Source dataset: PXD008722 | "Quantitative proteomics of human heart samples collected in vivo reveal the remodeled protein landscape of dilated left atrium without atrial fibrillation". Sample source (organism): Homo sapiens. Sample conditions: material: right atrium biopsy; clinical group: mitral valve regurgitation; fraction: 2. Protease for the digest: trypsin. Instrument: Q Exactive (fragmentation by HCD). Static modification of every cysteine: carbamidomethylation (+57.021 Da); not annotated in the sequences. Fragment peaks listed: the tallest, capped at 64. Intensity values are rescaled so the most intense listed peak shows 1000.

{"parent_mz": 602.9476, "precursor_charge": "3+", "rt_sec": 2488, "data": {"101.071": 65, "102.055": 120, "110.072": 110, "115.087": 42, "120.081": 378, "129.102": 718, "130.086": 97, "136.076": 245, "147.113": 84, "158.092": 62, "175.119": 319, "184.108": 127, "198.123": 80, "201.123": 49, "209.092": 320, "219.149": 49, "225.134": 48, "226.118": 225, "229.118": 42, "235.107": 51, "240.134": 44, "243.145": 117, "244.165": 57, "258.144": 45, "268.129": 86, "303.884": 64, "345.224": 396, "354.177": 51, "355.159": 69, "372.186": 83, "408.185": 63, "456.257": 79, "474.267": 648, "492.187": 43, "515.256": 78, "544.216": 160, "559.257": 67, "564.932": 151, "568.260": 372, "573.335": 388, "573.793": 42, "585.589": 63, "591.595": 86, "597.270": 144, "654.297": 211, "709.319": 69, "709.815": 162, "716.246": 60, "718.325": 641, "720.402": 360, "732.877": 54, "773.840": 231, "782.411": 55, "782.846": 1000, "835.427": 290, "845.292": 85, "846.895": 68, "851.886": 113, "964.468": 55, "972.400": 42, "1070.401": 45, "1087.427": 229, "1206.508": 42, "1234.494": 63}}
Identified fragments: 175.119 [y1]; 345.224 [y3]; 474.267 [y4]; 573.335 [y5]; 720.402 [y6]; 835.427 [y7]; 654.297 [y11²⁺]; 718.325 [y12²⁺]; 782.846 [y13²⁺]; 846.895 [y14²⁺]; 564.932 [y14³⁺]; 243.145 [b2]; 372.186 [b3]; 972.400 [b8]; 1087.427 [b9]; 544.216 [b9²⁺]; 1234.494 [b10]; 158.092 [y1-NH3]; 456.257 [y4-H2O]; 709.319 [y12-H2O²⁺]; 709.815 [y12-NH3²⁺]; 773.840 [y13-H2O²⁺]; 225.134 [b2-H2O]; 226.118 [b2-NH3]; 354.177 [b3-H2O]; 355.159 [b3-NH3]; 1070.401 [b9-NH3]; 1206.508 [a10]; 597.270 [precursor-NH3³⁺]; 201.123 [VE-CO internal]; 229.118 [VE internal]; 240.134 [KE-H2O internal]; 258.144 [KE internal]; 101.071 [imm. Q]; 102.055 [imm. E]; 120.081 [imm. F]; 136.076 [imm. Y]
Interpretation: NKEQGTYEDFVEGLR with a sodium ion in place of a proton (+21.982 Da); the site is not settled (highly likely)
Protein: Myosin light chain 4 (MYL4, P12829); Residues: 126-140; Species: Homo sapiens